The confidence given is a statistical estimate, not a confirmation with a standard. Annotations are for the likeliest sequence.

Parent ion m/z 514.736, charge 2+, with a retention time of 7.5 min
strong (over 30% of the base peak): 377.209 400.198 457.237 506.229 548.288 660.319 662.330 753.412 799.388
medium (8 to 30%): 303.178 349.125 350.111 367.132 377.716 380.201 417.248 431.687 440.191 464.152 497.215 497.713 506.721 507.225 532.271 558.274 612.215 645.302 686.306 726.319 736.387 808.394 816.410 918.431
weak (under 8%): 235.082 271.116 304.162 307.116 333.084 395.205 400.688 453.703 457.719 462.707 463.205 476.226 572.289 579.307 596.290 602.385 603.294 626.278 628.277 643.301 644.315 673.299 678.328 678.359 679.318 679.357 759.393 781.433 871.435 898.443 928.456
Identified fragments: 304.162: y2+, 349.125: b3-H2O+, 350.111: b3-NH3+, 367.132: b3+, 400.198: y6++, 417.248: y3+, 464.152: b4-NH3+, 548.288: y4+, 612.215: b5+, 644.315: y5-H2O+, 645.302: y5-NH3+, 662.330: y5+, 799.388: y6+
Candidate peptides:
1) DNHNMIER, 98%
Modifications: none | Chemical formula: C40H65N15O15S | Share of listed intensity explained: 35% | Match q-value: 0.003

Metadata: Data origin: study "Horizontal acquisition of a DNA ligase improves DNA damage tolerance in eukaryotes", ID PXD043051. The biological material was derived from Adineta vaga. Recorded for this sample: material: whole animal soluble protein extract. The digesting enzyme was trypsin. The spectra were recorded on timsTOF Pro.